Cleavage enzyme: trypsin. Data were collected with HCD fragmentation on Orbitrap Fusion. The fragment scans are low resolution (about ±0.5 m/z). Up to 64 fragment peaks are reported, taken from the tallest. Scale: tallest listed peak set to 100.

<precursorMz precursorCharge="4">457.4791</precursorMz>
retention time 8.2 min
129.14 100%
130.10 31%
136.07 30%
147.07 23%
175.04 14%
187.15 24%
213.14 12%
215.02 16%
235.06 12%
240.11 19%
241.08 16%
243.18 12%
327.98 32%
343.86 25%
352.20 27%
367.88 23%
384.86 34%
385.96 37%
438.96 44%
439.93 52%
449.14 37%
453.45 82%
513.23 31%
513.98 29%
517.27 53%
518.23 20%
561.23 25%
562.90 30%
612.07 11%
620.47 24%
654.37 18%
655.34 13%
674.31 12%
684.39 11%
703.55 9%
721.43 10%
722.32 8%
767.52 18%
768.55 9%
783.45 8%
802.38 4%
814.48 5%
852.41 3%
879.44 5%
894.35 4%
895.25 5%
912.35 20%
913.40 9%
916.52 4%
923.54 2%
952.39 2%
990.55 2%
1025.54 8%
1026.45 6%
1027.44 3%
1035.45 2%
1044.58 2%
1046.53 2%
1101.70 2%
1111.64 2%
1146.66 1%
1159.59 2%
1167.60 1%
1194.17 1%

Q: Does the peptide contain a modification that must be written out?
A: No, none.

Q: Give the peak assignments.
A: 147.07: y1+, 517.27: y5+, 654.37: y6+, 327.98: y6++, 783.45: y7+, 912.35: y8+, 1025.54: y9+, 513.23: y9++, 562.90: y10++, 620.47: y11++, 703.55: b6+, 352.20: b6++, 802.38: b7+, 1044.58: b9+, 129.14: y1-H2O+, 894.35: y8-H2O+, 895.25: y8-NH3+, 240.11: b2-H2O+, 449.14: b8-H2O++, 767.52: b14-H2O++, 561.23: b15+++ or y15-H2O+++, 684.39: y12++ or b12++, 518.23: y5+ M+1, 913.40: y8+ M+1

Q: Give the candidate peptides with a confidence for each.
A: KEMAKDVIEEHGPSEK (prob. 99%)

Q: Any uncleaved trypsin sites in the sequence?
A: 2, on the C-terminal side of K1 and K5.

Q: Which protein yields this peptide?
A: RNA-binding protein FXR1 (Fxr1, Q61584), residues 619 to 634.